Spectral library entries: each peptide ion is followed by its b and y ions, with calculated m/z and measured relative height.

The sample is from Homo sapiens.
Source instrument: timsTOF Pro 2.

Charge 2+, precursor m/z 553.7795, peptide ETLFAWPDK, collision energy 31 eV
262.140 0.275 [y2+]
359.193 1.000 [y3+]
491.250 0.077 [b4+]
545.272 0.486 [y4+]
616.309 0.634 [y5+]
763.377 0.641 [y6+]
977.509 0.070 [y8+]

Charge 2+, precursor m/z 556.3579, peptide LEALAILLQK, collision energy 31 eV
243.134 1.000 [b2+]
314.171 0.602 [b3+]
388.255 0.818 [y3+]
427.255 0.489 [b4+]
498.292 0.295 [b5+]
501.340 0.420 [y4+]
611.376 0.295 [b6+]
614.424 0.580 [y5+]
685.461 0.455 [y6+]
724.460 0.125 [b7+]
798.545 0.557 [y7+]
837.544 0.250 [b8+]
869.582 0.534 [y8+]
998.624 0.114 [y9+]

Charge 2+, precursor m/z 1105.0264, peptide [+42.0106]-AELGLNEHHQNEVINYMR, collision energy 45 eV
306.159 0.208 [y2+]
583.266 1.000 [y4+]
696.350 0.500 [y5+]
769.373 0.229 [b7+]
906.432 0.229 [b8+]

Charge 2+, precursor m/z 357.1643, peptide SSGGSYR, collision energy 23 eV
338.182 0.239 [y2+]
425.214 0.239 [y3+]
482.236 0.990 [y4+]
539.257 1.000 [y5+]
626.289 0.381 [y6+]

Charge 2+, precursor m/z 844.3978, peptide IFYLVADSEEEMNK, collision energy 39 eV
261.156 0.697 [y2+]
261.160 0.513 [b2+]
392.196 0.355 [y3+]
424.223 0.829 [b3+]
521.239 0.487 [y4+]
537.307 0.710 [b4+]
636.376 0.684 [b5+]
650.281 0.316 [y5+]
707.413 0.724 [b6+]
779.324 0.342 [y6+]
866.356 0.645 [y7+]
981.383 0.290 [y8+]
1052.420 1.000 [y9+]
1151.489 0.329 [y10+]
1264.573 0.421 [y11+]
1296.599 0.776 [b11+]

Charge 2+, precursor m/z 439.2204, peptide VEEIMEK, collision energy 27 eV
229.118 0.222 [b2+]
276.155 0.444 [y2+]
358.161 0.465 [b3+]
407.196 1.000 [y3+]
520.280 0.495 [y4+]
649.323 0.374 [y5+]
778.365 0.970 [y6+]

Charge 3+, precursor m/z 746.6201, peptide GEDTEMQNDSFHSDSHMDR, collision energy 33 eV
302.098 0.069 [b3+]
323.142 0.208 [y5++]
380.656 0.326 [y6++]
403.146 0.438 [b4+]
421.186 0.208 [y3+]
492.701 0.403 [y8++]
532.189 0.382 [b5+]
566.235 0.417 [y9++]
609.751 0.451 [y10++]
645.277 0.069 [y5+]
663.229 0.299 [b6+]
667.265 0.438 [y11++]
724.286 0.507 [y12++]
788.316 0.743 [y13++]
791.288 0.069 [b7+]
797.292 0.083 [b14++]
847.336 0.229 [y7+]
853.836 1.000 [y14++]
909.337 0.285 [b16++]
918.357 0.292 [y15++]
968.881 0.472 [y16++]
1026.395 0.153 [y17++]
1032.371 0.243 [b18++]
1131.464 0.069 [y9+]
1218.496 0.069 [y10+]

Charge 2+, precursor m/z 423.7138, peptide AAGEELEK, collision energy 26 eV
276.155 0.198 [y2+]
389.239 0.213 [y3+]
518.282 0.505 [y4+]
647.325 0.069 [y5+]
700.315 0.054 [b7+]
704.346 1.000 [y6+]
775.383 0.233 [y7+]

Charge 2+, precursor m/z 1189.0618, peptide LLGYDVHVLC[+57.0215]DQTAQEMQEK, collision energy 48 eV
404.214 0.930 [y3+]
562.287 1.000 [b5+]
661.356 0.582 [b6+]
664.297 0.326 [y5+]
792.356 0.628 [y6+]
798.414 0.279 [b7+]
897.483 0.604 [b8+]
1010.567 0.512 [b9+]

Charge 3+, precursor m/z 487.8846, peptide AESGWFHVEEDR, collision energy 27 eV
201.087 0.296 [b2+]
288.119 0.212 [b3+]
290.146 0.212 [y2+]
392.683 1.000 [y6++]
419.188 0.257 [y3+]
457.711 0.217 [b8++]
466.217 0.186 [y7++]
522.233 0.146 [b9++]
548.231 0.412 [y4+]
559.257 0.239 [y8++]
587.767 0.208 [y9++]
631.283 0.620 [y10++]
647.299 0.898 [y5+]
678.288 0.186 [b6+]
695.805 0.482 [y11++]
784.358 0.659 [y6+]
815.347 0.146 [b7+]
914.416 0.102 [b8+]
931.427 0.049 [y7+]

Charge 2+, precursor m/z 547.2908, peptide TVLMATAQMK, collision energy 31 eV
201.123 0.366 [b2+]
314.207 0.284 [b3+]
406.212 0.530 [y3+]
477.249 0.403 [y4+]
578.297 1.000 [y5+]
649.334 0.866 [y6+]
780.374 0.702 [y7+]
893.458 0.373 [y8+]
947.469 0.082 [b9+]

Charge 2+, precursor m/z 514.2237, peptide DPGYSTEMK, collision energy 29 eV
213.087 0.661 [b2+]
270.108 0.452 [b3+]
278.153 0.661 [y2+]
407.196 0.564 [y3+]
508.244 0.161 [y4+]
520.204 0.661 [b5+]
595.276 0.661 [y5+]
758.339 0.726 [y6+]
815.360 0.661 [y7+]
912.413 1.000 [y8+]

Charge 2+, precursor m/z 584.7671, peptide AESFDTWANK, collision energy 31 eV
261.156 0.549 [y2+]
288.119 0.197 [b3+]
332.193 0.451 [y3+]
435.187 0.336 [b4+]
518.272 0.574 [y4+]
550.214 0.180 [b5+]
619.320 0.746 [y5+]
651.262 0.385 [b6+]
734.347 1.000 [y6+]
881.415 0.098 [y7+]
968.447 0.524 [y8+]
1097.490 0.172 [y9+]